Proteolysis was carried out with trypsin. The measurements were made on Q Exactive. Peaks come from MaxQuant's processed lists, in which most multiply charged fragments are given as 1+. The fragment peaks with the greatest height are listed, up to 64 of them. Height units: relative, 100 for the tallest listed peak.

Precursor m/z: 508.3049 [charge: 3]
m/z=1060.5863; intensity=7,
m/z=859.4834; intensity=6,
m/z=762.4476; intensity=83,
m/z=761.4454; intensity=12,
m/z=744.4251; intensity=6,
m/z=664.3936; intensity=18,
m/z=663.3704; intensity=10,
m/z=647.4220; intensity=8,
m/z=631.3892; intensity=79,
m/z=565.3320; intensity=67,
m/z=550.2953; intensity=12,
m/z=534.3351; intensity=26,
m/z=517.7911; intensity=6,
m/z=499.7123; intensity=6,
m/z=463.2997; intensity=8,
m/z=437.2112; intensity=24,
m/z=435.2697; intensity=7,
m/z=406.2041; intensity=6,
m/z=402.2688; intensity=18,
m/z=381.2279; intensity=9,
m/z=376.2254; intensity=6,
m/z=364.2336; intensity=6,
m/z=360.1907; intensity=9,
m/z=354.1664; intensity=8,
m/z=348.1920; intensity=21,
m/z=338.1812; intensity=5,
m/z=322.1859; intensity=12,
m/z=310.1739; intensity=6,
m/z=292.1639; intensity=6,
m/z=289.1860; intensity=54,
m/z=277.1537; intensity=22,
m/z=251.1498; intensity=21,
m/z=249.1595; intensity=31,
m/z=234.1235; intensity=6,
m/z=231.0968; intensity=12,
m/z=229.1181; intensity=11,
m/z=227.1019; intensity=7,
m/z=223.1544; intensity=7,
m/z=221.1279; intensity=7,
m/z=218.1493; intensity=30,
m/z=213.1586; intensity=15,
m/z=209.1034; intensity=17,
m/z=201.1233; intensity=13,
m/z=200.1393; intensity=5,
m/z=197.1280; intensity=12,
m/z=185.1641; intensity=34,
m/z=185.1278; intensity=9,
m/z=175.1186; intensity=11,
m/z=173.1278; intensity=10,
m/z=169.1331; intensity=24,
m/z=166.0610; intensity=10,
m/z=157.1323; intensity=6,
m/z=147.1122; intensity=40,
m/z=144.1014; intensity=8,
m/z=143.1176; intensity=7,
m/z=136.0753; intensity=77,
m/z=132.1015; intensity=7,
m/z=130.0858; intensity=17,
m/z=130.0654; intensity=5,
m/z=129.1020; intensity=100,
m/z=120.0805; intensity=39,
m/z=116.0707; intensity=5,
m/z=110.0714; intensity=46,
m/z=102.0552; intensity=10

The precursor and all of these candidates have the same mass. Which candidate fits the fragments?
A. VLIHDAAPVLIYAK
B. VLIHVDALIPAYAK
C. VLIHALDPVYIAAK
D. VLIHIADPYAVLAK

Selected: C, VLIHALDPVYIAAK. How many b and y ions match? 5 for A, 5 for B, 14 for C and 10 for D.

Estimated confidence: 0.99
Peak annotations:
110.0714 imm H
129.1020 y1-H2O
130.0858 y1-NH3
136.0753 imm Y
147.1122 y1
157.1323 internal-AL-CO
169.1331 internal-PV-CO
185.1278 internal-AL
185.1641 a2
197.1280 internal-PV
200.1393 y2-H2O
201.1233 y2-NH3
209.1034 internal-HA
213.1586 b2
218.1493 y2
223.1544 internal-IH-CO
229.1181 internal-LD
249.1595 internal-YI-CO
251.1498 internal-IH
277.1537 internal-YI
289.1860 y3
322.1859 internal-IHA
348.1920 internal-YIA
360.1907 internal-PVY
364.2336 internal-LIH
381.2279 y7++
402.2688 y4
435.2697 internal-LIHA
437.2112 internal-HALD
463.2997 b4
534.3351 b5
565.3320 y5
647.4220 b6
664.3936 y6
744.4251 y7-NH3
761.4454 y7
762.4476 b7
1060.5863 y10